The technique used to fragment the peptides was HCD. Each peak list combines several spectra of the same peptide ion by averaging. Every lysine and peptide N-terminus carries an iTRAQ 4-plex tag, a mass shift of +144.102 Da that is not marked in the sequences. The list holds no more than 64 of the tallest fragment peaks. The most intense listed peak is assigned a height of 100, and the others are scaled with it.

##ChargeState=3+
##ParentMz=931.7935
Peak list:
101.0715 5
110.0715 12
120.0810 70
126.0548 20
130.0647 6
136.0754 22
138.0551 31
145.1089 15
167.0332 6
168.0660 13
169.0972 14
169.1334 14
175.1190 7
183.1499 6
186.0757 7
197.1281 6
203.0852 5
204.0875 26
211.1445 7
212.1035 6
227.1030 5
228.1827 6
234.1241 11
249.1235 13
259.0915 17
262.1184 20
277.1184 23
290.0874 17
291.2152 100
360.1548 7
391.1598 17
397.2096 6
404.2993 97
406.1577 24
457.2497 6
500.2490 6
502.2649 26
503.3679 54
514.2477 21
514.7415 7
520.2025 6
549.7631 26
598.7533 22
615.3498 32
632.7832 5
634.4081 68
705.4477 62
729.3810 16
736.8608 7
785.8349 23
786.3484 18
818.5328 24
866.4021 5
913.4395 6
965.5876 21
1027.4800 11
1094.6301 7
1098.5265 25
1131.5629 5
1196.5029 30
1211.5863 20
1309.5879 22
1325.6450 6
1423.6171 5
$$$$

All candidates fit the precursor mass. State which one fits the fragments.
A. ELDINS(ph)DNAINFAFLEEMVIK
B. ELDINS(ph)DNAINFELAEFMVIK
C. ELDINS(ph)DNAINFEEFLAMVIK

Answer: C
Matched b and y ions stand at 10 for A, 11 for B and 14 for C.

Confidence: 99%
Fragment annotation:
* 120.08 = imm(F)
* 145.11 = whole tag
* 203.09 = internal-AM
* 234.12 = internal-NF-CO
* 249.12 = internal-FE-CO
* 259.09 = internal-EE
* 262.12 = internal-NF
* 277.12 = internal-FE
* 291.22 = y1
* 391.16 = internal-NFE
* 404.30 = y2
* 406.16 = internal-FEE
* 502.26 = b3
* 503.37 = y3
* 520.20 = internal-NFEE
* 615.35 = b4
* 634.41 = y4
* 705.45 = y5
* 729.38 = b5
* 818.53 = y6
* 913.44 = b7-H3PO4
* 965.59 = y7
* 1027.48 = b8-H3PO4
* 1094.63 = y8
* 1098.53 = b9-H3PO4
* 1196.50 = b9
* 1211.59 = b10-H3PO4
* 1309.59 = b10
* 1325.65 = b11-H3PO4
* 1423.62 = b11